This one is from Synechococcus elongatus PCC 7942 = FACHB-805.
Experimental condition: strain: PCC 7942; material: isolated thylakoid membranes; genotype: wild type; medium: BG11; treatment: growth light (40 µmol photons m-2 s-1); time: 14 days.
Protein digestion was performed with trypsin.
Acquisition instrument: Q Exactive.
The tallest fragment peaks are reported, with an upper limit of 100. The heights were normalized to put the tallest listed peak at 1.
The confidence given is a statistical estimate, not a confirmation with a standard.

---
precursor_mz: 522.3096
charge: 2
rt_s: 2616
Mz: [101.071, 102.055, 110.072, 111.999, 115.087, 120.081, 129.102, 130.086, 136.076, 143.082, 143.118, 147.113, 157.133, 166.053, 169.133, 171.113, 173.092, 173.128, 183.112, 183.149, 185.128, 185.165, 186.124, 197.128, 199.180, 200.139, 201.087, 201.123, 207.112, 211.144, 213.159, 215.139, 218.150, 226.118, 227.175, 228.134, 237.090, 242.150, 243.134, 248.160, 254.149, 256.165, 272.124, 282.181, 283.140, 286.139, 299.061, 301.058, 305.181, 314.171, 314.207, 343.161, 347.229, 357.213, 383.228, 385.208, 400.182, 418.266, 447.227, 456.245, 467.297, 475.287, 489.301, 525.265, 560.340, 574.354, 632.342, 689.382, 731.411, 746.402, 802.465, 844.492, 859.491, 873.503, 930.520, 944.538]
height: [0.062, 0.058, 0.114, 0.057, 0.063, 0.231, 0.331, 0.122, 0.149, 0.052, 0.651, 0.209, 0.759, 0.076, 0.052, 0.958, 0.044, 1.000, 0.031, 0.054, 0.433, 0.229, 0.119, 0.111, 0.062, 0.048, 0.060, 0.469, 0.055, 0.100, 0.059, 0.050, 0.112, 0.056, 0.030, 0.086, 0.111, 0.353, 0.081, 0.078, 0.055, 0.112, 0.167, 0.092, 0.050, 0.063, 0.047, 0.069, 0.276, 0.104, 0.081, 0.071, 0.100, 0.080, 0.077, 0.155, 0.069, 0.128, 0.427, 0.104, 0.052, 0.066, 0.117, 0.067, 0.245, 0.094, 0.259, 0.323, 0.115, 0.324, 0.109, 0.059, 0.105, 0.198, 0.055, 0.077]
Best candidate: LAIGDVQVTK [near certain]
Modified residues: none
Elemental formula: C46H82N12O15
Monoisotopic mass: 1042.6023 Da
Share of listed intensity explained: 32%
Bond coverage: 9 of 9
Observed mass: 1042.605 Da
Order not shown by the fragments: none
Identified fragments: 101.07 = imm(Q) | 129.10 = y1-H2O | 130.09 = y1-NH3 | 147.11 = y1 | 157.13 = a2 | 185.13 = b2 | 242.15 = int(AIG) | 248.16 = y2 | 272.12 = int(GDV) | 286.14 = int(IGD) | 343.16 = int(DVQ) | 347.23 = y3 | 385.21 = int(IGDV) | 400.18 = int(GDVQ) | 475.29 = y4 | 574.35 = y5 | 689.38 = y6 | 746.40 = y7 | 859.49 = y8 | 930.52 = y9